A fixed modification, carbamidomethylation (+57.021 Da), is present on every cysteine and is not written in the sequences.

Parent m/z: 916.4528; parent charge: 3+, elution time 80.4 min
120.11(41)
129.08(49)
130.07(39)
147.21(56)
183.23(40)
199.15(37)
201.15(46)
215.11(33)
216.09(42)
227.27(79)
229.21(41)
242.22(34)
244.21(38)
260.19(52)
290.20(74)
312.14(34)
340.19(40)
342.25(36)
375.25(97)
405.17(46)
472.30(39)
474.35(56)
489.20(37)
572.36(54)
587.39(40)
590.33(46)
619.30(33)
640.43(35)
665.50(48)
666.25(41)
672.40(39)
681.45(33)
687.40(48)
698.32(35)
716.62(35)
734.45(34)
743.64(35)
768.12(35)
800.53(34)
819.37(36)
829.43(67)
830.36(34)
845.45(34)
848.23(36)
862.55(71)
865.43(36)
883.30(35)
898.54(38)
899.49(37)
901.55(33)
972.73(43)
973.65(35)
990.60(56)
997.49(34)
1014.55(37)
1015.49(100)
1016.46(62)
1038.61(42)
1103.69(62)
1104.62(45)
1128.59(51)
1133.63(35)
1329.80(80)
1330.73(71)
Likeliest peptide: TNTGDTPLTLCEDPELQQFLVDLK (prob. 0.99)
Modified residues: only the fixed ones
Chemical formula: C119H191N29O43S
Precursor mass error: -0.2 ppm
Cleavages seen: 16 of 23
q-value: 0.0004
Protein: Protein phosphatase 1 regulatory subunit 16A-like (A0A913WRA7)
Location: 291-314
Order not fixed by the main ion series: T1-N2, T3-D5, L8-T9, C11-D13, P14-E15
Peak annotations:
120.11 imm. F
147.21 y(1)
216.09 b(2)
242.22 y(2)-H2O
260.19 y(2)
375.25 y(3)
474.35 y(4)
489.20 b(5)
587.39 y(5)
590.33 b(6)
687.40 b(7)
734.45 y(6)
862.55 y(7)
901.55 b(9)
990.60 y(8)
1014.55 b(10)
1103.69 y(9)
1104.62 y(9) iso1
1329.80 y(11)
1330.73 y(11) iso1

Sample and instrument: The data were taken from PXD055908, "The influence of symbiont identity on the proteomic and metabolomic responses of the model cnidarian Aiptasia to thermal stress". The sample was sourced from Exaiptasia diaphana. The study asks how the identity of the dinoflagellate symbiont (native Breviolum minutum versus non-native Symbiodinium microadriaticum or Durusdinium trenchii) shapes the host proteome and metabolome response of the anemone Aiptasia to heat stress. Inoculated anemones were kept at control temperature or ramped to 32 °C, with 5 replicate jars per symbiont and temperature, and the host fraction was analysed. Recorded for this sample: material: host tissue fraction (symbionts removed). The sample was digested using trypsin. The spectra come from Orbitrap Fusion Lumos, and fragmentation was by HCD. Expect fragment mass errors of up to 0.5 m/z.